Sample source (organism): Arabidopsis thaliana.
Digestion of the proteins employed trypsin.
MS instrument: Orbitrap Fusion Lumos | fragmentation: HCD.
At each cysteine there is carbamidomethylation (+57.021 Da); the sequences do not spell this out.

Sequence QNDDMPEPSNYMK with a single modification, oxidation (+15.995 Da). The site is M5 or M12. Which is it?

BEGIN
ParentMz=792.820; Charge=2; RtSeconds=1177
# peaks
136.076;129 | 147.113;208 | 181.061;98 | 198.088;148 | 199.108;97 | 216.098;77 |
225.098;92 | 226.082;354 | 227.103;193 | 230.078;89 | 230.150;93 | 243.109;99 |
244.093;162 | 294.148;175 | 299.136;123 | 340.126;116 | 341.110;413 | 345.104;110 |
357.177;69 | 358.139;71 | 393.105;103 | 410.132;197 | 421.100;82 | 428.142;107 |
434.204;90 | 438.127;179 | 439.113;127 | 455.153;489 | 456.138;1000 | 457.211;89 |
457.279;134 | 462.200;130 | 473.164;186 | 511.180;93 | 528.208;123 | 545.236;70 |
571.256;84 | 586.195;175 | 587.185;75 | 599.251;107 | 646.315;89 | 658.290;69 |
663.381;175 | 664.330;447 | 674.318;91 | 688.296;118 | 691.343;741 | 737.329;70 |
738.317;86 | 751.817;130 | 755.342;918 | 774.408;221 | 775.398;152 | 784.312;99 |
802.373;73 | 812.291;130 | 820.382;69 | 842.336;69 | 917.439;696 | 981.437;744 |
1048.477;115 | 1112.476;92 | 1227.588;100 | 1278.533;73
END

The modification resides on M12; written in full, QNDDMPEPSNYM(ox)K. What is seen for y2 at 294.148, y6 at 755.342 and y8 at 981.437 fits M12 and does not fit M5.

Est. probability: 99%
Fragment ions:
456.138 b4-NH3
755.342 y6
981.437 y8
691.343 y6-CH4SO
917.439 y8-CH4SO
455.153 b4-H2O
341.110 b3-NH3
226.082 b2-NH3
147.113 y1
227.103 internal PE
473.164 b4
586.195 b5-H2O
294.148 y2
462.200 internal PSNY
812.291 b7-H2O
136.076 immonium Y
299.136 internal PSN
688.296 internal PEPSNY
340.126 b3-H2O
1048.477 y9-CH4SO
345.104 internal NDD
243.109 b2
784.312 precursor-NH3++
199.108 internal PE-CO
230.150 y2-CH4SO
225.098 b2-H2O
1112.476 y9
230.078 internal ND
457.211 y3
738.317 y6-NH3
571.256 y4
1278.533 y11-CH4SO
358.139 b3
737.329 y6-H2O
820.382 y7-CH4SO
658.290 y5